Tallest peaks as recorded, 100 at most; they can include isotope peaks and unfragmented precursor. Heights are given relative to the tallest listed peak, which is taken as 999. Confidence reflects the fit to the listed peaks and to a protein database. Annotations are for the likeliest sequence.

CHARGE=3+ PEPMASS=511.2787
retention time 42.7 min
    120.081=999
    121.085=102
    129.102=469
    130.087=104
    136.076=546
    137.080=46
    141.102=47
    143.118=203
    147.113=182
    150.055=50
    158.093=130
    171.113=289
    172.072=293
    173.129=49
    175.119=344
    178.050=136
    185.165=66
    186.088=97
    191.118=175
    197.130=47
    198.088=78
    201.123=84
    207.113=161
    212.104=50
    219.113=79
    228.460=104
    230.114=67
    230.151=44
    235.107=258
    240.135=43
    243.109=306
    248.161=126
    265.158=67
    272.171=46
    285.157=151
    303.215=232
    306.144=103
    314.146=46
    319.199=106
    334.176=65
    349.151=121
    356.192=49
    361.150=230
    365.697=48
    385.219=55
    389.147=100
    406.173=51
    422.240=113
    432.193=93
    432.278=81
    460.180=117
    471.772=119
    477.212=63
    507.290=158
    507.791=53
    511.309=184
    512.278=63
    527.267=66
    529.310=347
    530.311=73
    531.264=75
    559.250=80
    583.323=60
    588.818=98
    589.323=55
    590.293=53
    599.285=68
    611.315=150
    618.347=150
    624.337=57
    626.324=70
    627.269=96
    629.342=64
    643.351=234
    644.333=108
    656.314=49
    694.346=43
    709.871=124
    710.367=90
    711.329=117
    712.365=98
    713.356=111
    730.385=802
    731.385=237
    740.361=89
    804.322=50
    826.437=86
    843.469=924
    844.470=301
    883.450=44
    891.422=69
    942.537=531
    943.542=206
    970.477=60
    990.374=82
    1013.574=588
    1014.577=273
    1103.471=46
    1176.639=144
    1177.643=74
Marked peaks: 175.119: y1 +R, 303.215: y2 +K, 529.310: y4 +PE, 265.158: y4++, 643.351: y5 +N, 730.385: y6 +S, 365.697: y6++, 843.469: y7 +L, 422.240: y7++, 942.537: y8 +V, 471.772: y8++, 1013.574: y9 +A, 507.290: y9++, 1176.639: y10 +Y, 588.818: y10++, 624.337: y11++ +A, 709.871: y13++ +GN, 171.113: b2 +IG, 285.157: b3 +N, 356.192: b4 +A, 590.293: b6 +YA, 158.093: y1-NH3, 626.324: y5-NH3, 713.356: y6-NH3, 826.437: y7-NH3, 143.118: a2, 172.072: int. GN, 173.129: int. LS-CO, 186.088: int. NA, 201.123: int. LS, 207.113: int. AY-CO, 212.104: int. NP, 235.107: int. AY, 243.109: int. GNA, 306.144: int. AYA, 334.176: int. YAV, 349.151: int. NAY, 406.173: int. GNAY, 136.076: Y immonium, 137.080: Y immonium 13C, 507.791: y9++ 13C, 530.311: y4 13C, 589.323: y10++ 13C, 710.367: y13++ 13C, 731.385: y6 13C, 844.470: y7 13C, 943.542: y8 13C, 1014.577: y9 13C, 1177.643: y10 13C
ID: IGNAYAVLSNPEKR, probability 99%
Molecular formula: C67H110N20O21
Theoretical neutral mass: 1530.8154 Da
Cleavages seen: 12 of 13
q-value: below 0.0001
Order taken from the database: P11-E12

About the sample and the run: The sample is from Homo sapiens. Sample conditions: strain: HEK-293T; material: nuclear extract; extract: mNeonGreen-Trap immunoprecipitation. Proteins were cut into peptides with trypsin. Instrument: Orbitrap Exploris 480; fragmentation: HCD.